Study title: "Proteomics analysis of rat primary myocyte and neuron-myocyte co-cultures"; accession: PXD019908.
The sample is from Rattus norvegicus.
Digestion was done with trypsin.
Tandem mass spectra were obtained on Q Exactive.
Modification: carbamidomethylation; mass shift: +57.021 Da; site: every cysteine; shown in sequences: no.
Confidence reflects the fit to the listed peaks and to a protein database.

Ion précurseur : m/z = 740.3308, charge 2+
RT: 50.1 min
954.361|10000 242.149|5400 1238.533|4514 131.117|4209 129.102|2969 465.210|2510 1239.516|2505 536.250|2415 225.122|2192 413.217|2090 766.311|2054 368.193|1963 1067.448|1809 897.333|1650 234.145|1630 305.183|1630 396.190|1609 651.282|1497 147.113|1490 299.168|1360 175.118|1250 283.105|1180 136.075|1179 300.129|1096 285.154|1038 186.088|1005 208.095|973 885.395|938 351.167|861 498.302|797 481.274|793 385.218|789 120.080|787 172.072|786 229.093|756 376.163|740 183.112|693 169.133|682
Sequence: LQGNIGMDDACASK 99%
Chemical formula: C58H98N18O23S2; Precursor mass error: -1.6 ppm; Bonds covered: 12 of 13; Precursor neutral mass: 1478.647 Da; Order not shown by the fragments: L1-Q2
Assigned peaks:
y1 +K	147.113
y2 +S	234.145
y3 +A	305.183
y4 +C	465.210
y5 +A	536.250
y6 +D	651.282
y7 +D	766.311
y8 +M	897.333
y9 +G	954.361
y10 +I	1067.448
y12 +GN	1238.533
b2 +LQ	242.149
b3 +G	299.168
b4 +N	413.217
y1-H2O	129.102
b2-NH3	225.122
b4-NH3	396.190
a4	385.218
int(GN)	172.072
int(QG)	186.088
int(GNI)	285.154
int(QGN)	300.129